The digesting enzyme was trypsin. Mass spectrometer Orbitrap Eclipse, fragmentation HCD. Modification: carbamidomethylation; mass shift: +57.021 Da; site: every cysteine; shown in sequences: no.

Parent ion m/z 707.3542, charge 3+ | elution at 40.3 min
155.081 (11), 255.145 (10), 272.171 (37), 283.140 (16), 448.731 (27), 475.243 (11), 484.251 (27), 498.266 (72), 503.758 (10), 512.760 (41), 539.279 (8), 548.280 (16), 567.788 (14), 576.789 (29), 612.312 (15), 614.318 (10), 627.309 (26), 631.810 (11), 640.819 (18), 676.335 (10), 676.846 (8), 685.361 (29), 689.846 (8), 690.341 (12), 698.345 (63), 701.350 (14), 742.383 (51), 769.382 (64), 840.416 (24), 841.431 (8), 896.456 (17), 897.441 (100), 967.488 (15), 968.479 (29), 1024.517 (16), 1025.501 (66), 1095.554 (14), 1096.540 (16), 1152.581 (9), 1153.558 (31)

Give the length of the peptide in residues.
It contains 24 residues.

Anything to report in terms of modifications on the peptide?
None.

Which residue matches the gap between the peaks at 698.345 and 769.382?
The gap comes to 71.037. The residue that fits is alanine (A), residue mass 71.037.

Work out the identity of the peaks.
272.171 (y2 +PR), 498.266 (y4 +PE), 627.309 (y5 +E), 698.345 (y6 +A), 769.382 (y7 +A), 840.416 (y8 +A), 897.441 (y9 +G), 968.479 (y10 +A), 1025.501 (y11 +G), 1096.540 (y12 +A), 1153.558 (y13 +G), 614.318 (b6), 685.361 (b7 +A), 742.383 (b8 +G), 896.456 (b10 +PG), 448.731 (b10²⁺), 967.488 (b11 +A), 484.251 (b11²⁺), 1024.517 (b12 +G), 512.760 (b12²⁺), 1095.554 (b13 +A), 548.280 (b13²⁺), 1152.581 (b14 +G), 576.789 (b14²⁺), 612.312 (b15²⁺ +A), 640.819 (b16²⁺ +G), 676.335 (b17²⁺ +A), 255.145 (y2-NH3), 475.243 (b11-H2O²⁺), 503.758 (b12-H2O²⁺), 539.279 (b13-H2O²⁺), 567.788 (b14-H2O²⁺), 631.810 (b16-H2O²⁺), 701.350 (parent-H2O³⁺), 155.081 (int GP), 283.140 (int AGPG)

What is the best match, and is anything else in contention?
  LRGDTAAGPGAGAGAGAAAEPEPR (confident)

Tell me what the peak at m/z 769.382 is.
The annotation at m/z 769.382 is y7, which stands for the last 7 residues (AAEPEPR), charge 1+.

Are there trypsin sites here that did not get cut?
Yes; the enzyme missed 1, after R2.

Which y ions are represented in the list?
y2, y4, y5, y6, y7, y8, y9, y10, y11, y12 and y13.

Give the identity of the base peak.
The peak at m/z 897.441 comes from y9, that is, the last 9 residues (GAAAEPEPR), charge 1+.